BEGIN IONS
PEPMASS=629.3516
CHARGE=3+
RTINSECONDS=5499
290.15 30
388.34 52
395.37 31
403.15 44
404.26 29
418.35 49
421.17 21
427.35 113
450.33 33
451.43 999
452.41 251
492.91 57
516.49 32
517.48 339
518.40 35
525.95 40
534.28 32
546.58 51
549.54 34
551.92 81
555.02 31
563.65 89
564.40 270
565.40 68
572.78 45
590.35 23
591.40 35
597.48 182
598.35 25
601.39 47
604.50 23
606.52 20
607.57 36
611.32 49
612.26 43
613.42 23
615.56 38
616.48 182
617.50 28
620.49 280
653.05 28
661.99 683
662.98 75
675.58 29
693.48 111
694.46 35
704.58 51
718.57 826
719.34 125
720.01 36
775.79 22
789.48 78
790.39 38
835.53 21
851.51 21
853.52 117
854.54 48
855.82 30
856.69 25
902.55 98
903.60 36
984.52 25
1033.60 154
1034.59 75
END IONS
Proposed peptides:
  [TMTpro]-DGLAQLMC[Carbamidomethyl]ELK[TMTpro]: 0.99
PTMs: a TMTpro tag on the N-terminus, carbamidomethylation on C8 and a TMTpro tag on K11
Error: +1.7 ppm
Explained intensity: 70%
Bond coverage: 7 of 10
From protein: Bifunctional epoxide hydrolase 2 (EPHX2, P34913)
Location: 134-144
Organism: Homo sapiens
Precursor neutral mass: 1885.033 Da
Residues the ladder does not order: D1-L3, A4-Q5
Labelled peaks: 427.35 -> y4 2+, 451.43 -> y1, 452.41 -> y1 isotope, 492.91 -> y5 2+, 517.48 -> b7 2+, 564.40 -> y2, 565.40 -> y2 isotope, 590.35 -> b3, 597.48 -> b8 2+, 661.99 -> b9 2+, 693.48 -> y3, 694.46 -> y3 isotope, 718.57 -> b10 2+, 789.48 -> b5, 790.39 -> b5 isotope, 835.53 -> y4-H2O, 853.52 -> y4, 854.54 -> y4 isotope, 902.55 -> b6, 903.60 -> b6 isotope, 984.52 -> y5, 1033.60 -> b7, 1034.59 -> b7 isotope

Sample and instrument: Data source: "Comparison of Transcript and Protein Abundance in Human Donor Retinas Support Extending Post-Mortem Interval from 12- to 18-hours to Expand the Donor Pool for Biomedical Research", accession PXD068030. The sample was obtained from Homo sapiens. Sample details: material: retina (macular punch inferior to fovea); mixed in multiplex: post-mortem interval 12 h and 18 h, 7 donors; fraction: high pH fraction 30% acetonitrile. The digest was prepared with trypsin. The instrument was Orbitrap Eclipse, and the fragmentation method was CID. Fragment m/z values are accurate only to about 0.5.